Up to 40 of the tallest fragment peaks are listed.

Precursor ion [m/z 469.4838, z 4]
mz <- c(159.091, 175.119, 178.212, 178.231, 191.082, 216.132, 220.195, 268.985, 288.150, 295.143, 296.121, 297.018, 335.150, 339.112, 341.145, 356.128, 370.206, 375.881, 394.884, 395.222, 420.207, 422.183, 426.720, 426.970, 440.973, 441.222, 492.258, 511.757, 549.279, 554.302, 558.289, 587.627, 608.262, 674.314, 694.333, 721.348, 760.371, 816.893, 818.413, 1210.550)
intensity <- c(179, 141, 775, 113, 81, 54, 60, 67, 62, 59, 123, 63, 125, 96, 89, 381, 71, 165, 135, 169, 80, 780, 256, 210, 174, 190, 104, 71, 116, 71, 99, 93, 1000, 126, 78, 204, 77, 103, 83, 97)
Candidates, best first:
  K(+114.04)SVVHC(+57.02)SK(+114.04)IWSC(+57.02)R	90%
Calculated mass: 1873.9040 Da
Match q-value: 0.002
From protein: E3 ubiquitin-protein ligase RNF213 (RNF213, Q63HN8)
Location: 4732-4744
Taxon: Homo sapiens
Observed mass: 1873.906 Da
Order taken from the database: S2-V4, C6-K8
Annotation: 608.26: y(4), 422.18: y(3), 721.35: y(5), 159.09: Imm-W, 175.12: y(1), 674.31: y(9)²⁺, 335.15: y(2), 296.12: y(4)-NH3²⁺, 816.89: y(12)²⁺, 1210.55: y(8)

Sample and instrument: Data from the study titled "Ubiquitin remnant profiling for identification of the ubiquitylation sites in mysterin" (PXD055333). Organism: Homo sapiens. The sample: strain: HEK293T; material: cells; genotype: mysterin wild type overexpression; extract: K-ε-GG ubiquitin remnant peptide enrichment. Proteins were proteolysed with trypsin. Instrument used: Orbitrap Fusion Lumos. Fragmentation used: HCD.